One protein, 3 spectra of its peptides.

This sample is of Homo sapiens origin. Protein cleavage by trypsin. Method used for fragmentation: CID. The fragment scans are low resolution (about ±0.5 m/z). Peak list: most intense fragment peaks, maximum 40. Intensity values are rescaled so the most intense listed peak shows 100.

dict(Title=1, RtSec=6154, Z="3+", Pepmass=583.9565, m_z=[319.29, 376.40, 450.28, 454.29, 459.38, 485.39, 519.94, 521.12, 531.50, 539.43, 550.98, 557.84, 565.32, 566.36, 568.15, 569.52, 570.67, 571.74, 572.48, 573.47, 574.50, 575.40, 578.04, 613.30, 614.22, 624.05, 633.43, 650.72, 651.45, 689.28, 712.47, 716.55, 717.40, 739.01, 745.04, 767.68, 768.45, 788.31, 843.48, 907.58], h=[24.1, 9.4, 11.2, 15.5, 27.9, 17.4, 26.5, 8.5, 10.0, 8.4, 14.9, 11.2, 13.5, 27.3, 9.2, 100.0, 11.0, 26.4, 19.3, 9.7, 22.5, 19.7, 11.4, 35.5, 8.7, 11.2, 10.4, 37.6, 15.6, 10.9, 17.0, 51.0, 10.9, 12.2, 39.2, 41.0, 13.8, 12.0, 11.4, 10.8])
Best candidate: (+229.16)-SISSTMAMVYMGSR
ID confidence: 99%
Assigned peaks: y_3 (319.29), y_4 (450.28), y_5 (613.30), y_6 (712.47), y_7 (843.48), b_7 (907.58), b_7 2+ (454.29), b_8 2+ (519.94), b_9 2+ (569.52), b_10 2+ (650.72), b_11 2+ (716.55), b_12 2+ (745.04), y_5 isotope (614.22)

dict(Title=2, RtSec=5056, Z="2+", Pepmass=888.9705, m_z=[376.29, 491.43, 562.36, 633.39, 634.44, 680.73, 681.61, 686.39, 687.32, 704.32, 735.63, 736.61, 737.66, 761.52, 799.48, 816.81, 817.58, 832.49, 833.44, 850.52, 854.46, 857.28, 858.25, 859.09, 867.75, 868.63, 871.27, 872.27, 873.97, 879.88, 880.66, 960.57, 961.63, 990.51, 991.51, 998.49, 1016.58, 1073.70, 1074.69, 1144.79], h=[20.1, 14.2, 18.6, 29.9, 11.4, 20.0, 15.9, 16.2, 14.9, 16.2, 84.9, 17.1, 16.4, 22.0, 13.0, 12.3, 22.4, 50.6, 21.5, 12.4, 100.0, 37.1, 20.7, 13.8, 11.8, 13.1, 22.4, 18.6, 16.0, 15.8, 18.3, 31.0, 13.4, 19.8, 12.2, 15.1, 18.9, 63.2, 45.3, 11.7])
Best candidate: GSYPDAILQAQAADK(+229.16)
ID confidence: 99%
Assigned peaks: y_1 (376.29), y_2 (491.43), y_3 (562.36), y_4 (633.39), y_5 (761.52), y_6 (832.49), y_7 (960.57), y_8 (1073.70), y_12 2+ (735.63), b_7 (704.32), b_10 (1016.58), b_7-H2O (686.39), b_8-H2O (799.48), b_10-H2O (998.49), parent-H2O 2+ (879.88), y_4 isotope (634.44), y_6 isotope (833.44), y_7 isotope (961.63), y_8 isotope (1074.69)

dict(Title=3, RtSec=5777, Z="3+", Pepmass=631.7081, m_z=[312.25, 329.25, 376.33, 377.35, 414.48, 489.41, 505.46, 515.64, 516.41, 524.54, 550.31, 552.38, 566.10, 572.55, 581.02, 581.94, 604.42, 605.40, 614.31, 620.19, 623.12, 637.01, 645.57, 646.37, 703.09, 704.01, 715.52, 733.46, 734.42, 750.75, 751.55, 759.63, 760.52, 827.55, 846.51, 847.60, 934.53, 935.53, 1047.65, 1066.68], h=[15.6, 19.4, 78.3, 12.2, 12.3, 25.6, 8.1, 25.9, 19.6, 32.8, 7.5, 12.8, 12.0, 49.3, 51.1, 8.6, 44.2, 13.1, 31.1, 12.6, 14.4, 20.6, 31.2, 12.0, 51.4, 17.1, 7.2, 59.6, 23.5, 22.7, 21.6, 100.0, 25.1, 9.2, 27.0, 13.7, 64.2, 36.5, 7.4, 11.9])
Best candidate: EK(+229.16)LNIGYIEDLK(+229.16)
ID confidence: 98%
Assigned peaks: y_1 (376.33), y_2 (489.41), y_3 (604.42), y_4 (733.46), y_5 (846.51), y_6 2+ (505.46), y_7 (1066.68), b_5 (827.55), b_5 2+ (414.48), b_7 (1047.65), b_7 2+ (524.54), b_8 2+ (581.02), b_9 2+ (645.57), b_10 2+ (703.09), b_11 2+ (759.63), y_4-H2O (715.52), y_1 isotope (377.35), y_3 isotope (605.40), y_4 isotope (734.42), y_5 isotope (847.60)

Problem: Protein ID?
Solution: Plasminogen activator inhibitor 2 (SERPINB2, P05120).

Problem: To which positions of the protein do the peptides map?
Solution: SISSTMAMVYMGSR (34-47), GSYPDAILQAQAADK (88-102), EKLNIGYIEDLK (239-250).

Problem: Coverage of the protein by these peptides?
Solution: 41 of 415 residues (10%).